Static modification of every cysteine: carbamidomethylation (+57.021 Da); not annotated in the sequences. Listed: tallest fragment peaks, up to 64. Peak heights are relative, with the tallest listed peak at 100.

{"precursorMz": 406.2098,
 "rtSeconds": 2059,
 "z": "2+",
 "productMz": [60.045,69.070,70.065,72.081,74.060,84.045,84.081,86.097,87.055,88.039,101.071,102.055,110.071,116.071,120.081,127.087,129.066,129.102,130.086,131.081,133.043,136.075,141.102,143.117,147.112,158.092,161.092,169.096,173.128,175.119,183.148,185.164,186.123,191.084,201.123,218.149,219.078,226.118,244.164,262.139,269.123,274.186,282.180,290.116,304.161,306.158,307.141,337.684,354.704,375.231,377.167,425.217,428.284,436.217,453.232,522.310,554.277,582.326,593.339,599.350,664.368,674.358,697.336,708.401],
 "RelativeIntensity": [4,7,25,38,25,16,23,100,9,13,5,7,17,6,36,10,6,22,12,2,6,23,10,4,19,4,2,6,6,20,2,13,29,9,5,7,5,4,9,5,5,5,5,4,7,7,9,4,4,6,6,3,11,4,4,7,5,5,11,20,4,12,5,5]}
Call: M(+15.99)AAFTVR
Probability correct: 99%
PTMs: oxidation on M1
Chemical formula: C35H58N10O10S
Error: -0.9 ppm
Source protein: Beta-glucuronidase (MEDL_20161, A0A8S3RL32)
Species: Mytilus edulis
Observed mass: 810.405 Da
Ions assigned: y1 at 175.12 | y2 at 274.19 | y3 at 375.23 | y4 at 522.31 | y5 at 593.34 | y6 at 664.37 | b2 at 219.08 | b3 at 290.12 | y1-NH3 at 158.09 | b3-CH4SO at 226.12 | a2 at 191.08 | V immonium at 72.08 | T immonium at 74.06 | F immonium at 120.08

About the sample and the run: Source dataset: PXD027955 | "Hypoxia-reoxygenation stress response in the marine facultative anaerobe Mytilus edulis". Species of origin: Mytilus edulis. Experimental condition: material: digestive gland mitochondria; extract: phosphoprotein enrichment; treatment: normoxic control. The digesting enzyme was trypsin. MS/MS acquired on Q Exactive.